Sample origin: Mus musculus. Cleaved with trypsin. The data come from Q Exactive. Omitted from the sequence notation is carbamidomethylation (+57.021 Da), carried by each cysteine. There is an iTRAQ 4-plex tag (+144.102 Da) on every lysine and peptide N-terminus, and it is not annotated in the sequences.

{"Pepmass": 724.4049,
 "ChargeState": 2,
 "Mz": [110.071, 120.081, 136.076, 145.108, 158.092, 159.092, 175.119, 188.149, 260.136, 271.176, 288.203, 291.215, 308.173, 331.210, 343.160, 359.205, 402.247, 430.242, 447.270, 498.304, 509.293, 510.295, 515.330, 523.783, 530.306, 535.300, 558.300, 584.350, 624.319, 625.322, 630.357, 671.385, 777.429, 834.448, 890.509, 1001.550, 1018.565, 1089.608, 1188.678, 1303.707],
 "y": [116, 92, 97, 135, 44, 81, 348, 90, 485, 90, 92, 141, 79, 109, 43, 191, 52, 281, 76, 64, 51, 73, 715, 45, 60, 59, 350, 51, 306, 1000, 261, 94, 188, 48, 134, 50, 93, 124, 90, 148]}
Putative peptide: DVAQIFN(deam)NILR
How sure: 99%
Other candidates: nothing close
PTMs: deamidation on N7
Mass error: -0.0 ppm
Backbone bonds with an ion: 9 of 10
Protein match: Calcium-binding protein 39 (Cab39, Q06138)
Position in protein: 97-107
What each peak is:
m/z 175.12: y(1)
m/z 288.20: y(2)
m/z 515.33: y(4)
m/z 630.36: y(5)
m/z 777.43: y(6)
m/z 890.51: y(7)
m/z 1018.57: y(8)
m/z 1089.61: y(9)
m/z 1188.68: y(10)
m/z 260.14: b(1)
m/z 359.21: b(2)
m/z 430.24: b(3)
m/z 558.30: b(4)
m/z 671.39: b(5)
m/z 158.09: y(1)-NH3
m/z 271.18: y(2)-NH3
m/z 498.30: y(4)-NH3
m/z 1001.55: y(8)-NH3
m/z 331.21: a(2)
m/z 402.25: a(3)
m/z 530.31: a(4)
m/z 343.16: N(deam)NI internal
m/z 120.08: immonium F
m/z 145.11: whole tag